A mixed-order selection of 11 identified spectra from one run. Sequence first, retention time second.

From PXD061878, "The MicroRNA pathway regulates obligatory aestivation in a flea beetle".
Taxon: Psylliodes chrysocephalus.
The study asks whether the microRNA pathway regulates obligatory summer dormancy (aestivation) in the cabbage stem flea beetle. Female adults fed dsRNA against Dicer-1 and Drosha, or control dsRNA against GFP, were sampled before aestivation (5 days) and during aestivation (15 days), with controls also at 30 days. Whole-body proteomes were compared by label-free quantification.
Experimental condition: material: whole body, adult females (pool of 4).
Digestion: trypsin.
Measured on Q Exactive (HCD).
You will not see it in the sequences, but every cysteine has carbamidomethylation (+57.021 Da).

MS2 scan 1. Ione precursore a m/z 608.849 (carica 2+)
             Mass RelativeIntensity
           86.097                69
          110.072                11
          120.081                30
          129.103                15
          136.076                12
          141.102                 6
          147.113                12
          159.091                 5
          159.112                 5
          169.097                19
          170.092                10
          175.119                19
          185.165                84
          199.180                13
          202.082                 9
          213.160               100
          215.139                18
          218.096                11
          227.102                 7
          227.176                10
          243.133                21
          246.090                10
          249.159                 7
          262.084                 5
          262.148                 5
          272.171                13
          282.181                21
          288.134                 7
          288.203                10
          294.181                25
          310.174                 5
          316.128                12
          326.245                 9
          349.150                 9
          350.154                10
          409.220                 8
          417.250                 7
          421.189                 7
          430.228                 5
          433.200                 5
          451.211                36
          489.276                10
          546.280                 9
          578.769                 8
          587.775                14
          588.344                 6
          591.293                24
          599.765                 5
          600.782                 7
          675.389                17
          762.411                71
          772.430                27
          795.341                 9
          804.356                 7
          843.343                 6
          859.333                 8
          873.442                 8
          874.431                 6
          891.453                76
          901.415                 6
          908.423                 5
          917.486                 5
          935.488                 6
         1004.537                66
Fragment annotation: 175.119 -> y1; 288.203 -> y2; 489.276 -> y4; 588.344 -> y5; 762.411 -> y7; 891.453 -> y8; 1004.537 -> y9; 213.160 -> b2; 326.245 -> b3; 873.442 -> y8-H2O; 874.431 -> y8-NH3; 185.165 -> a2; 199.180 -> LI-CO internal; 202.082 -> NS internal; 215.139 -> IE-CO internal; 227.176 -> LI internal; 243.133 -> IE internal; 86.097 -> imm. L/I
Peptide: VLIESSVNSIR, firm, 99%
RT (min): 33.3

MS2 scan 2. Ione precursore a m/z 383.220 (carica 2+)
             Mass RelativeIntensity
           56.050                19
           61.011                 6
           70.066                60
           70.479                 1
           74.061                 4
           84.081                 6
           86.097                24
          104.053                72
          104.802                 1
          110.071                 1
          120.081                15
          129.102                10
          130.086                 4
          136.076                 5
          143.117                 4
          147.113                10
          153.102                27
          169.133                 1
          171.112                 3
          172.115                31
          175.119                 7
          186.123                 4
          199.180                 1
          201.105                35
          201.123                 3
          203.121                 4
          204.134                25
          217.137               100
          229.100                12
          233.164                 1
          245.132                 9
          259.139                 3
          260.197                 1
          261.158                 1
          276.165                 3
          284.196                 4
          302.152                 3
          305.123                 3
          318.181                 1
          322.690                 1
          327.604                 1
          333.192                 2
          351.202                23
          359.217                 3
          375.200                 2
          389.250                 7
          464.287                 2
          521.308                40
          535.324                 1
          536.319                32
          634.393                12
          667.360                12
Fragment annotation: 147.113 -> y1; 204.134 -> y2; 351.202 -> y3; 464.287 -> y4; 521.308 -> y5; 261.158 -> y5(2+); 634.393 -> y6; 245.132 -> b2; 302.152 -> b3; 129.102 -> y1-H2O; 130.086 -> y1-NH3; 186.123 -> y2-H2O; 333.192 -> y3-H2O; 217.137 -> a2; 143.117 -> LG-CO internal; 171.112 -> LG internal; 284.196 -> LGL internal; 318.181 -> GLF internal; 375.200 -> GLFG internal; 84.081 -> imm. K-NH3; 86.097 -> imm. L/I; 104.053 -> imm. M; 120.081 -> imm. F
Peptide: MLGLFGK, firm, 99%
RT (min): 45.0

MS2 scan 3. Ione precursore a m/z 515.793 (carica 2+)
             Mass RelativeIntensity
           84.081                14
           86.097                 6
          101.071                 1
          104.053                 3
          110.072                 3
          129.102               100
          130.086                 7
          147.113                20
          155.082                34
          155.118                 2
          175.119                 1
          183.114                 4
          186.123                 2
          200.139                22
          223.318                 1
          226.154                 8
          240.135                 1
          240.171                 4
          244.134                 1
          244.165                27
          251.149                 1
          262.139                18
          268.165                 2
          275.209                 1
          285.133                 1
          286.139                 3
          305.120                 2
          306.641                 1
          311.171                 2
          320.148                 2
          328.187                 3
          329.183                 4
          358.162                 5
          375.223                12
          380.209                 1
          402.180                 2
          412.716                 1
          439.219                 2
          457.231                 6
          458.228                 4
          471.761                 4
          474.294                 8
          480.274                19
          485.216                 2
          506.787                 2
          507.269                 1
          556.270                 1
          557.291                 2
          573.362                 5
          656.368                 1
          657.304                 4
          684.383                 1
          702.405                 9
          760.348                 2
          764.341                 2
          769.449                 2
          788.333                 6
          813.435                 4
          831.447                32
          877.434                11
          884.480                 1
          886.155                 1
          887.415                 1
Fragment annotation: 147.113 -> y1; 262.139 -> y2; 375.223 -> y3; 474.294 -> y4; 573.362 -> y5; 702.405 -> y6; 831.447 -> y7; 480.274 -> y8(2+); 200.139 -> b2; 329.183 -> b3; 458.228 -> b4; 557.291 -> b5; 656.368 -> b6; 769.449 -> b7; 884.480 -> b8; 129.102 -> y1-H2O; 130.086 -> y1-NH3; 684.383 -> y6-H2O; 813.435 -> y7-H2O; 471.761 -> y8-NH3(2+); 183.114 -> b2-NH3; 311.171 -> b3-H2O; 506.787 -> prec-H2O(2+); 328.187 -> EVV internal; 358.162 -> EEV internal; 457.231 -> EEVV internal; 84.081 -> imm. K-NH3; 86.097 -> imm. L/I
Peptide: AKEEVVIDK, firm, 99%
RT (min): 15.4

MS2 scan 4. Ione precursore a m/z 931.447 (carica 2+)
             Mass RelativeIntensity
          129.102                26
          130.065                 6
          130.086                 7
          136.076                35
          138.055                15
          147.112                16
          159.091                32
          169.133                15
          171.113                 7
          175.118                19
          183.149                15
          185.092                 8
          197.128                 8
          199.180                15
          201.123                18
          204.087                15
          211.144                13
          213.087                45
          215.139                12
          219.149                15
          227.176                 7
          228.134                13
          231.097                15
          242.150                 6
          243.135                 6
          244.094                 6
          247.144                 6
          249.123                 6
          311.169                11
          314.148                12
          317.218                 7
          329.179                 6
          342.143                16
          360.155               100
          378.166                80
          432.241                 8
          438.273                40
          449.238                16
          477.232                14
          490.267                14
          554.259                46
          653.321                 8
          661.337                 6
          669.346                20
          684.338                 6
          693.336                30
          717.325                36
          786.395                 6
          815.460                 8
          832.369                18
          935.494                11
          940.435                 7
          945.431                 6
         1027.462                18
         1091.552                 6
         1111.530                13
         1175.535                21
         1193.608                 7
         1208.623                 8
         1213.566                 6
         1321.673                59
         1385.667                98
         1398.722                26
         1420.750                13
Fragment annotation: 147.112 -> y1; 554.259 -> y4; 717.325 -> y5; 945.431 -> y7; 1175.535 -> y9; 1385.667 -> y11; 693.336 -> y11(2+); 231.097 -> b2; 378.166 -> b3; 477.232 -> b4; 129.102 -> y1-H2O; 130.086 -> y1-NH3; 490.267 -> y4-CH4SO; 1111.530 -> y9-CH4SO; 1321.673 -> y11-CH4SO; 661.337 -> y11-CH4SO(2+); 684.338 -> y11-H2O(2+); 213.087 -> b2-H2O; 360.155 -> b3-H2O; 449.238 -> a4; 169.133 -> VP-CO internal; 183.149 -> PL-CO internal; 197.128 -> VP internal; 211.144 -> PL internal; 215.139 -> LT internal; 219.149 -> FV-CO internal; 243.135 -> EI internal; 247.144 -> FV internal; 249.123 -> TF internal; 669.346 -> PLTEID internal; 136.076 -> imm. Y
Peptide: ETFVPLTEIDYPYM[Oxidation]K, firm, 99%
RT (min): 67.7

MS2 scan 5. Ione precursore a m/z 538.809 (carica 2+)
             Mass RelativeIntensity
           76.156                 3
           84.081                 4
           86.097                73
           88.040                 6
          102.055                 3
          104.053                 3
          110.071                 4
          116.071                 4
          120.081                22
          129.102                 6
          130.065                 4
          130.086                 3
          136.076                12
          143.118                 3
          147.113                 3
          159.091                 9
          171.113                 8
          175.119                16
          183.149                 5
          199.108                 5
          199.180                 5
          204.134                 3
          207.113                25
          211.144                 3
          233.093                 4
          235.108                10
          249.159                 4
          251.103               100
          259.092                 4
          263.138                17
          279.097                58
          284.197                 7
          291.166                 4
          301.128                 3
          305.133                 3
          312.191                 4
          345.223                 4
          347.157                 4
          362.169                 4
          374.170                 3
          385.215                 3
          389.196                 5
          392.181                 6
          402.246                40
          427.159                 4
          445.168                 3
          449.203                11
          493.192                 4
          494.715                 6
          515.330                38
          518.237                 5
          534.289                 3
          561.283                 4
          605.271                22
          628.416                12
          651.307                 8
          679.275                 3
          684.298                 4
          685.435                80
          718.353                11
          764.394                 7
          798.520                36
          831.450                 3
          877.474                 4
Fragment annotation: 175.119 -> y1; 345.223 -> y3; 402.246 -> y4; 515.330 -> y5; 628.416 -> y6; 685.435 -> y7; 798.520 -> y8; 279.097 -> b2; 392.181 -> b3; 449.203 -> b4; 385.215 -> y4-NH3; 374.170 -> b3-H2O; 88.040 -> a1; 251.103 -> a2; 143.118 -> LG-CO internal; 171.113 -> LG internal; 284.197 -> LGL internal; 86.097 -> imm. L/I; 136.076 -> imm. Y
Peptide: DYLGLLGAVR, firm, 99%
RT (min): 67.0

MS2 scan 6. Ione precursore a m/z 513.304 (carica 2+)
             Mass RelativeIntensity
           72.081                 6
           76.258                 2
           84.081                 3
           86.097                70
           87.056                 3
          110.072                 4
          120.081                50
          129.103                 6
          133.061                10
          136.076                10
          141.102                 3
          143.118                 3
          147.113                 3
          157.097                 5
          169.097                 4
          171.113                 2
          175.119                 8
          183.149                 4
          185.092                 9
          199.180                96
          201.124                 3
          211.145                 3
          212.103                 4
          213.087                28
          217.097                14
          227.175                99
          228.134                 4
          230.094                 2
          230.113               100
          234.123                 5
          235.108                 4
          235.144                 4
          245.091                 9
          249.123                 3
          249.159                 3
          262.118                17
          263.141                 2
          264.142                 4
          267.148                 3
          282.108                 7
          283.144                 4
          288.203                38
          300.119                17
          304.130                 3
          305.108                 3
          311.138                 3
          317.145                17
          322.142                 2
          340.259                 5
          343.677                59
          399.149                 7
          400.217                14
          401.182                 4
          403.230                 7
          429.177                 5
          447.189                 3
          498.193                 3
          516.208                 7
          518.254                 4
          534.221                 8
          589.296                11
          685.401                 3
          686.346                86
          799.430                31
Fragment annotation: 175.119 -> y1; 288.203 -> y2; 403.230 -> y3; 518.254 -> y4; 589.296 -> y5; 686.346 -> y6; 343.677 -> y6(2+); 799.430 -> y7; 400.217 -> y7(2+); 227.175 -> b2; 340.259 -> b3; 199.180 -> a2; 141.102 -> PA-CO internal; 169.097 -> PA internal; 183.149 -> LP-CO internal; 211.145 -> LP internal; 399.149 -> PADD internal; 86.097 -> imm. L/I
Peptide: LILPADDLR, firm, 99%
RT (min): 44.3

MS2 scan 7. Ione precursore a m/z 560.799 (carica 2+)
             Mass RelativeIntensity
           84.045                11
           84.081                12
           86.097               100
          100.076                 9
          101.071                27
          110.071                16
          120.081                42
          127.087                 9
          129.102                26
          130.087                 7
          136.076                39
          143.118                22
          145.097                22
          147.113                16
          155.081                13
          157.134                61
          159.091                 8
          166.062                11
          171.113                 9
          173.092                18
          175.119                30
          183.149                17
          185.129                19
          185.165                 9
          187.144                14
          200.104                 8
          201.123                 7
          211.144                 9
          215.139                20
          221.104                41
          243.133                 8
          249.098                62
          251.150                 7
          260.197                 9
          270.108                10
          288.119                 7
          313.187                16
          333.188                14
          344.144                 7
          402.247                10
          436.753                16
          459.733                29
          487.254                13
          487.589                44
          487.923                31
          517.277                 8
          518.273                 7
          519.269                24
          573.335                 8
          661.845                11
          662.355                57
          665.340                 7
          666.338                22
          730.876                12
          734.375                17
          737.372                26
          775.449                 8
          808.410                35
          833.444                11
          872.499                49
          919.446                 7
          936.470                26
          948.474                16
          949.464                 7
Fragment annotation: 175.119 -> y1; 333.188 -> y3; 519.269 -> y4; 666.338 -> y5; 737.372 -> y6; 808.410 -> y7; 936.470 -> y8; 185.129 -> b2; 313.187 -> b3; 919.446 -> y8-NH3; 459.733 -> y8-H2O(2+); 157.134 -> a2; 84.045 -> imm. Q-NH3; 86.097 -> imm. L/I; 101.071 -> imm. Q; 120.081 -> imm. F; 159.091 -> imm. W
Peptide: AIQAAFWASR, firm, 99%
Looks chimeric with: ATDVDDLMLK/2 at m/z 560.78, with 147.113 -> y1; 173.092 -> b2; 260.197 -> y2; 288.119 -> b3; 734.375 -> y6; 833.444 -> y7; 948.474 -> y8
RT (min): 41.0

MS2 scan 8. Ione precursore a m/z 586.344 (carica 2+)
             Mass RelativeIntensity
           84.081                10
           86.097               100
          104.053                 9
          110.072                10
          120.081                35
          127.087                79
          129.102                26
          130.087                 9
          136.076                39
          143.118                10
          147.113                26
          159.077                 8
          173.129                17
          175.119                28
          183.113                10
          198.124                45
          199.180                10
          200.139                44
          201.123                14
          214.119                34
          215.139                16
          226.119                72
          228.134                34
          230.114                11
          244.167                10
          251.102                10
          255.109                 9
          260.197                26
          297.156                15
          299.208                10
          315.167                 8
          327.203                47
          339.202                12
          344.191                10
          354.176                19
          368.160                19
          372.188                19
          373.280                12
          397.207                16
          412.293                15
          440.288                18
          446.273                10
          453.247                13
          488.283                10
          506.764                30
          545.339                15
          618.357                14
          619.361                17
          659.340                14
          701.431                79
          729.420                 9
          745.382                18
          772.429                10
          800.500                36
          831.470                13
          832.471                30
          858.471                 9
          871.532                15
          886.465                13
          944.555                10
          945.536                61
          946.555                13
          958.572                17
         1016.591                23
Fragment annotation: 175.119 -> y1; 446.273 -> y4; 545.339 -> y5; 701.431 -> y7; 800.500 -> y8; 871.532 -> y9; 958.572 -> y10; 214.119 -> b3; 372.188 -> b5; 354.176 -> b5-H2O; 453.247 -> b6-H2O; 344.191 -> a5; 228.134 -> AVG internal; 315.167 -> GVSA internal; 327.203 -> AVGV internal; 86.097 -> imm. L/I
Peptide: GGVSAVGVVLASR, firm, 99%
RT (min): 39.7

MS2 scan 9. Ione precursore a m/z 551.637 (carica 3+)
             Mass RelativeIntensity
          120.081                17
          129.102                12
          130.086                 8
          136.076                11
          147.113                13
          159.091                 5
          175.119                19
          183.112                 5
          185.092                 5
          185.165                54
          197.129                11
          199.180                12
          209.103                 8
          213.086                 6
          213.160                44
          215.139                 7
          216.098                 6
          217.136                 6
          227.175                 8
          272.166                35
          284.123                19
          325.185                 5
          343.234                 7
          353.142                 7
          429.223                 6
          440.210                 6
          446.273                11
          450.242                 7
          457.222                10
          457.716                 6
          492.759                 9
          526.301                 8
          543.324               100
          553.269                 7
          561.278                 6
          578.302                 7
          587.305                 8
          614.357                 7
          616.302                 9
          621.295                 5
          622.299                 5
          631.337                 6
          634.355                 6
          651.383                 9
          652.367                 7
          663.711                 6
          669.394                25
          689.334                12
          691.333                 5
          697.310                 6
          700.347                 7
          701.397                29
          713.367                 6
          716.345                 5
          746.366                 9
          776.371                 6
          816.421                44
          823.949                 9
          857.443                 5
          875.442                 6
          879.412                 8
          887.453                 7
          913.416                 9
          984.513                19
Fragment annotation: 175.119 -> y1; 446.273 -> y4; 543.324 -> y5; 272.166 -> y5(2+); 614.357 -> y6; 701.397 -> y7; 816.421 -> y8; 887.453 -> y9; 984.513 -> y10; 492.759 -> y10(2+); 213.160 -> b2; 669.394 -> b7; 526.301 -> y5-NH3; 651.383 -> b7-H2O; 652.367 -> b7-NH3; 185.165 -> a2; 197.129 -> TI-H2O internal; 199.180 -> LL-CO internal; 215.139 -> TI internal; 216.098 -> TN internal; 227.175 -> LL internal; 284.123 -> PAD internal
Peptide: VLLGATNPADSAPGTIR, firm, 99%
RT (min): 40.9

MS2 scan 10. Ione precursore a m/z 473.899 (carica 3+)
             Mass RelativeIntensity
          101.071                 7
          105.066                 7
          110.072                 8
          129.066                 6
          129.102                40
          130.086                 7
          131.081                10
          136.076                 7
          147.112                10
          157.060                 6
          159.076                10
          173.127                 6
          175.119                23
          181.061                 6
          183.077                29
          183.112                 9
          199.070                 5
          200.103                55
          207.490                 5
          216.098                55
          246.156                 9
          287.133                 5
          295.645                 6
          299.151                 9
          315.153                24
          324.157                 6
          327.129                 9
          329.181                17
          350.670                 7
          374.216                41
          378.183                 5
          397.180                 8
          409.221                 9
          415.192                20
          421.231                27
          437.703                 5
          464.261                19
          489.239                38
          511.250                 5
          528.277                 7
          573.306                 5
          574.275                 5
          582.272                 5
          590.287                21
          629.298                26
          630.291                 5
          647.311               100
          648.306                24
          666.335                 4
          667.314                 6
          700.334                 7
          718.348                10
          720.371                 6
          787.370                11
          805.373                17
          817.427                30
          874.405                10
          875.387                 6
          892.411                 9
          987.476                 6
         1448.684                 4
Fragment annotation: 175.119 -> y1; 246.156 -> y2; 374.216 -> y3; 489.239 -> y4; 590.287 -> y5; 295.645 -> y5(2+); 647.311 -> y6; 324.157 -> y6(2+); 718.348 -> y7; 805.373 -> y8; 892.411 -> y9; 200.103 -> b2; 287.133 -> b3; 415.192 -> b4; 528.277 -> b5; 629.298 -> y6-H2O; 630.291 -> y6-NH3; 315.153 -> y6-H2O(2+); 700.334 -> y7-H2O; 350.670 -> y7-H2O(2+); 787.370 -> y8-H2O; 874.405 -> y9-H2O; 875.387 -> y9-NH3; 437.703 -> y9-H2O(2+); 987.476 -> y10-H2O; 183.077 -> b2-NH3; 397.180 -> b4-H2O; 511.250 -> b5-NH3; 129.066 -> AG internal; 131.081 -> SA-CO internal; 159.076 -> SA internal; 216.098 -> QS internal; 329.181 -> SQL internal; 101.071 -> imm. Q
Peptide: AQSQLSSAGTDQAR, firm, 99%
RT (min): 15.0

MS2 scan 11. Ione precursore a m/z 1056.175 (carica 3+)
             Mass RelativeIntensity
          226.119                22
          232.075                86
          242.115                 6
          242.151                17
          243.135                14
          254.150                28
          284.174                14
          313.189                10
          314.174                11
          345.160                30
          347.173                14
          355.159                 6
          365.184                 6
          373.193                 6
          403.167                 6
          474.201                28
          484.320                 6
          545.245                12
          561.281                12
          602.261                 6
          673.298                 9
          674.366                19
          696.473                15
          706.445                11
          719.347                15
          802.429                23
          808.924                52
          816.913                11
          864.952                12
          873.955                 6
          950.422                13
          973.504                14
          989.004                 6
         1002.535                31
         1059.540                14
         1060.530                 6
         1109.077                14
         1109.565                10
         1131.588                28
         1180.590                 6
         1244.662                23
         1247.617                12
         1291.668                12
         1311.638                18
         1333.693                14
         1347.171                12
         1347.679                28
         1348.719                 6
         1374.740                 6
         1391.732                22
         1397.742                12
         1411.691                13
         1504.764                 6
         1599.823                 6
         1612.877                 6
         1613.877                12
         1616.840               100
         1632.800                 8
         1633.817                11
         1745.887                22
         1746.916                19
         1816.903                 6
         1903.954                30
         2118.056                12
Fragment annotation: 284.174 -> y2; 561.281 -> y4; 674.366 -> y5; 802.429 -> y6; 1002.535 -> y8; 1131.588 -> y9; 1244.662 -> y10; 1391.732 -> y11; 1616.840 -> y13; 808.924 -> y13(2+); 1745.887 -> y14; 1816.903 -> y15; 1903.954 -> y16; 2118.056 -> y18; 1059.540 -> y18(2+); 1109.077 -> y19(2+); 1247.617 -> y21(2+); 1311.638 -> y23(2+); 1347.171 -> y24(2+); 1411.691 -> y25(2+); 232.075 -> b2; 345.160 -> b3; 474.201 -> b4; 545.245 -> b5; 602.261 -> b6; 673.298 -> b7; 950.422 -> b9; 1599.823 -> y13-NH3; 226.119 -> PQ internal; 242.151 -> IQ internal; 243.135 -> IE internal; 314.174 -> IEA internal; 355.159 -> EPQ internal; 403.167 -> CIE internal; 1347.679 -> y24(2+) M+1
Peptide: ACIEAGANYVDVSAEPQFLESIQLNYHK, firm, 99%
RT (min): 69.9